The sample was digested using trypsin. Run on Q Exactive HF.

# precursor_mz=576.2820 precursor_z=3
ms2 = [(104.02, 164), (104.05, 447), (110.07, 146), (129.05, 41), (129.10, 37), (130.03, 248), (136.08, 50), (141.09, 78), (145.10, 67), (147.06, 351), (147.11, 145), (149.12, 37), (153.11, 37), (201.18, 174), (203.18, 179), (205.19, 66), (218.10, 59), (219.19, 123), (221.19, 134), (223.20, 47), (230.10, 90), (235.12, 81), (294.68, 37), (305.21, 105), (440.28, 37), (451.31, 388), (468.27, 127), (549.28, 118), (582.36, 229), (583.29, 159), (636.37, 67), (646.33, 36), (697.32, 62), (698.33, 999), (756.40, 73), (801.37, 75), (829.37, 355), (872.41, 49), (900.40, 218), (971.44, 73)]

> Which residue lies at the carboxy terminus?
Lysine [K].

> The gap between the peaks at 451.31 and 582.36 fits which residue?
The peaks are 131.05 apart, matching methionine (M) with residue mass 131.04.

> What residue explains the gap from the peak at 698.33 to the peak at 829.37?
A residue mass of 131.04, that of methionine (M), matches the observed gap of 131.04.

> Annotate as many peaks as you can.
451.31  y1 +K[iTRAQ8plex]
582.36  y2 +M
756.40  y3 +C[Propionamide]
468.27  b1 +[iTRAQ8plex]-Y
583.29  b2 +D
698.33  b3 +D
829.37  b4 +M
900.40  b5 +A
971.44  b6 +A
440.28  a1
801.37  a4
872.41  a5
104.05  Imm-M
136.08  Imm-Y
305.21  tag ion

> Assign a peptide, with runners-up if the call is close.
1. [iTRAQ8plex]-YDDMAAC[Propionamide]MK[iTRAQ8plex] (prob. 90%)

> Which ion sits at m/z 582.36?
What appears at m/z 582.36 is y2, namely the last 2 residues (MK), charge 1+.

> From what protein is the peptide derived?
14-3-3 domain-containing protein (A0A8C2R8W4), residues 19 to 27; the same sequence is also encoded elsewhere (other genes: 2).

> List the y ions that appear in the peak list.
y1, y2 and y3.

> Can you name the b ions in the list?
b1, b2, b3, b4, b5 and b6.